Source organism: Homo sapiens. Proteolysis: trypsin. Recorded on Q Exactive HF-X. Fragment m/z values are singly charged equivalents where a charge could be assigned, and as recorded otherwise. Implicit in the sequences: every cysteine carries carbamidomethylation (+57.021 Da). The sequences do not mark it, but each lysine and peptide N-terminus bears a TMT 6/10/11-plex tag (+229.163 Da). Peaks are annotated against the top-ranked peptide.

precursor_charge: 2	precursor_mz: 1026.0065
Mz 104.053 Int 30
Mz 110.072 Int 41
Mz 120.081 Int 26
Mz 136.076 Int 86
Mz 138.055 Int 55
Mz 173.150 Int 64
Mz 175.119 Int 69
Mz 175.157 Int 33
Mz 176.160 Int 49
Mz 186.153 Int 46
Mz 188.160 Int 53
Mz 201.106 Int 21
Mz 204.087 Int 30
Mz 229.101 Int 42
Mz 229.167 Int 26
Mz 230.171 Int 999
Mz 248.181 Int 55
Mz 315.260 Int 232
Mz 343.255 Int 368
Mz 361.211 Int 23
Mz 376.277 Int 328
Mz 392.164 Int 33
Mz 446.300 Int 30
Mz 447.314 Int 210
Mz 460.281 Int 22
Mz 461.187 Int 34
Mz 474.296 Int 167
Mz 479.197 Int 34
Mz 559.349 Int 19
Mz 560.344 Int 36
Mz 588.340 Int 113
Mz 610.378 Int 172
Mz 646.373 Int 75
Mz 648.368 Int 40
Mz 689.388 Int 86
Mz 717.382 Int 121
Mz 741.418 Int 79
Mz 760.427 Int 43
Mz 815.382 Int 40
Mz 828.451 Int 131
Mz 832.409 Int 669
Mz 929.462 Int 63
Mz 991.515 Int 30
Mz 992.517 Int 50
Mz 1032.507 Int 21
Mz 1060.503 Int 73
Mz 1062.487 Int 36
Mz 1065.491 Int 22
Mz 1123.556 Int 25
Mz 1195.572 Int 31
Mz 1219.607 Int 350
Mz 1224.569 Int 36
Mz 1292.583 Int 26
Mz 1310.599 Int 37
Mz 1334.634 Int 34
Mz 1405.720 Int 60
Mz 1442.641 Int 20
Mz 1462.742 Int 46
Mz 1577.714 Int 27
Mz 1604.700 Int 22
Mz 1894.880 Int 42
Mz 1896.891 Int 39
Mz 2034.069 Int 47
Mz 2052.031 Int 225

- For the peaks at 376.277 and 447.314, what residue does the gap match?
  Between the peaks lies a gap of 71.037, matching alanine (A), for which the residue mass is 71.037.

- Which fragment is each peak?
  104.053 (imm M); 136.076 (imm Y); 201.106 (internal-PM-CO); 229.101 (internal-PM); 230.171 (cleaved tag); 315.260 (a1+); 343.255 (b1+); 376.277 (y1+); 392.164 (internal-PMY); 446.300 (a2+); 447.314 (y2+); 474.296 (b2+); 479.197 (internal-PMYS); 560.344 (a3+); 588.340 (b3+); 610.378 (y3+); 689.388 (a4+); 717.382 (b4+); 741.418 (y4+); 815.382 (b5-NH3+); 828.451 (y5+); 832.409 (b5+); 929.462 (b6+); 991.515 (y6+); 1032.507 (a7+); 1060.503 (b7+); 1219.607 (y8+); 1292.583 (b9-H2O+); 1310.599 (b9+); 1334.634 (y9+); 1577.714 (y11+); 1604.700 (b11+)

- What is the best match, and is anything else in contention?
  1. LMNEDPMYSMYAK (99%)

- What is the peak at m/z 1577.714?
  Peak m/z 1577.714 -> y11+: the last 11 residues (NEDPMYSMYAK), charge 1+.